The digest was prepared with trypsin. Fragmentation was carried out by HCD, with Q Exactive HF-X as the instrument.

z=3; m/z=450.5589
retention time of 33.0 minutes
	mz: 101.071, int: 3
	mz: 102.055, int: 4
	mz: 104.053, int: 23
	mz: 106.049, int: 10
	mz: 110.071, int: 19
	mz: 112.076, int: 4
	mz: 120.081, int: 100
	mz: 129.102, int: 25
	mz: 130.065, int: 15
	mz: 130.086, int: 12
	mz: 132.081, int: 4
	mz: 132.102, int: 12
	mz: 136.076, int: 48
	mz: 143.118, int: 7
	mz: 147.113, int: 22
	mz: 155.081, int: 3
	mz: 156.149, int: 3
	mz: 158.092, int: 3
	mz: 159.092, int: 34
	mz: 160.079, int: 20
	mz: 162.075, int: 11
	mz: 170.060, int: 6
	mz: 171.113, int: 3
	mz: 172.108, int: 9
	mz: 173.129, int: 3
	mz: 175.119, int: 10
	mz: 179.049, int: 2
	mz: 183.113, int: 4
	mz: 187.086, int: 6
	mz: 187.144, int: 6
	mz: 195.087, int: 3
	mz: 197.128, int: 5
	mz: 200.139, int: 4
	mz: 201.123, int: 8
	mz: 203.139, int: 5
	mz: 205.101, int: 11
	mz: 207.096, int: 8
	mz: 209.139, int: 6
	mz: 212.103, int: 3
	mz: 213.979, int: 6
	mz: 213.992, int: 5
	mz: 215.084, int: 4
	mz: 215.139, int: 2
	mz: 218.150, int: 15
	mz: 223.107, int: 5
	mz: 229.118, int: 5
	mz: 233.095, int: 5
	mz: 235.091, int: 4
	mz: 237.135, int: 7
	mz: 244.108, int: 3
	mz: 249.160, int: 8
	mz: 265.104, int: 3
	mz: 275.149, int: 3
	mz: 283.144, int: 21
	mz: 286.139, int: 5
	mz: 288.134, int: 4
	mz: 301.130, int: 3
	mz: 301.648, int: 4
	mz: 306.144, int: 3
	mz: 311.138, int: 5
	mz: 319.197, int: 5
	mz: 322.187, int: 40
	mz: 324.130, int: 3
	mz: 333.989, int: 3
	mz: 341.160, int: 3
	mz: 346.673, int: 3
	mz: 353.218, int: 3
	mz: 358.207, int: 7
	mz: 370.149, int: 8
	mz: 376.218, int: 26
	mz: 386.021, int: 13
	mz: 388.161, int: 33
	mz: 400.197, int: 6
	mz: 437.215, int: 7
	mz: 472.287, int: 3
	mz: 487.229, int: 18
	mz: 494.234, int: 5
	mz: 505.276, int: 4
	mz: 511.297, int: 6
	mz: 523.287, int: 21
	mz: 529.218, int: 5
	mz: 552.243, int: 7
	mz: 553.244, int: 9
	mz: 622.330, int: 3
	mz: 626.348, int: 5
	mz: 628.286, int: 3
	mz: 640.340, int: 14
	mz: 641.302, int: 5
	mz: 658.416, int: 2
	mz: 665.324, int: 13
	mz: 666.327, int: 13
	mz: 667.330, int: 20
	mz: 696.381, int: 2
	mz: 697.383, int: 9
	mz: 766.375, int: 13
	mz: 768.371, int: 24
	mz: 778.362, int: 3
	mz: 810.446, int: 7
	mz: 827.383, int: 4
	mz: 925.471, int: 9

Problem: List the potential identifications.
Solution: SYHVPGWFGTAK
Certainty: 99%

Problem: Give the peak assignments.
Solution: {"110.071": "imm H", "120.081": "imm F", "129.102": "y1-18", "130.086": "y1-17", "136.076": "imm Y", "147.113": "y1", "155.081": "int. PG", "159.092": "imm W", "197.128": "int. VP", "200.139": "y2-18", "201.123": "y2-17", "209.139": "int. HV-28", "218.150": "y2", "223.107": "a2", "233.095": "b2-18", "237.135": "int. HV", "244.108": "int. GW", "288.134": "int. FGT-18", "301.130": "int. YH", "306.144": "int. FGT", "319.197": "y3", "341.160": "int. PGW", "346.673": "y6-17^2+", "358.207": "y4-18", "370.149": "b3-18", "376.218": "y4", "388.161": "b3", "400.197": "int. YHV", "487.229": "b4", "505.276": "y5-18", "523.287": "y5", "641.302": "b6", "827.383": "b7"}

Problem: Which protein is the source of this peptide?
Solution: Cochlin (coch.L, A0A1L8FAX6), residues 328 to 339.

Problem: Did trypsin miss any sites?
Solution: No missed cleavages.